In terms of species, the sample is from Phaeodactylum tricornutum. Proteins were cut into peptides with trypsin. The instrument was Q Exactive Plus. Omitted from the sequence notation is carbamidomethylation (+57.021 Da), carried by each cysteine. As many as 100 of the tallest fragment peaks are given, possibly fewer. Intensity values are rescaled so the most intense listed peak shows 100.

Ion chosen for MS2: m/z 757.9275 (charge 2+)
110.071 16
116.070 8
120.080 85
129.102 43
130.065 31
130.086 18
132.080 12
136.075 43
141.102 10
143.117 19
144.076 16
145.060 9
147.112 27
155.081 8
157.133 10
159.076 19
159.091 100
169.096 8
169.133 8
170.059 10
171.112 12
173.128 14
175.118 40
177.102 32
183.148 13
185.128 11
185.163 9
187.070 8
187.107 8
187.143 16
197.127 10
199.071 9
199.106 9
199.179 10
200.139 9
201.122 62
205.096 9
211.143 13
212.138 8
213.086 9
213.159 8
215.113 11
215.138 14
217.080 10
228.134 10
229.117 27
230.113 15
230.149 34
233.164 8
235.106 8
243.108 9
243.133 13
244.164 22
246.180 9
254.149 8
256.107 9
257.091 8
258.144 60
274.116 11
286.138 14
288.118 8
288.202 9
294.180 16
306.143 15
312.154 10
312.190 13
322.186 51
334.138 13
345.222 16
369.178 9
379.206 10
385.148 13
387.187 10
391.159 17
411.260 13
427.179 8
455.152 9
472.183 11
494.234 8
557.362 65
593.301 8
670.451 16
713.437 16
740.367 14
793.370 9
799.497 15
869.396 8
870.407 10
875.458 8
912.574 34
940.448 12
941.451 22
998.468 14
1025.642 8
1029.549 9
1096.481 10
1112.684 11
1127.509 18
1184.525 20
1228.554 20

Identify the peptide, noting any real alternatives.
WSESILEIPTLVK
Estimated probability: 99%

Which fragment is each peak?
y1 147.112
y2 246.180
y5 557.362
y6 670.451
y7 799.497
y8 912.574
y9 1025.642
y10 1112.684
b2 274.116
y1-H2O 129.102
y1-NH3 130.086
b2-H2O 256.107
b3-H2O 385.148
b4-H2O 472.183
internal IPT-H2O 294.180
internal IPT 312.190
internal PTLV 411.260
immonium W 159.091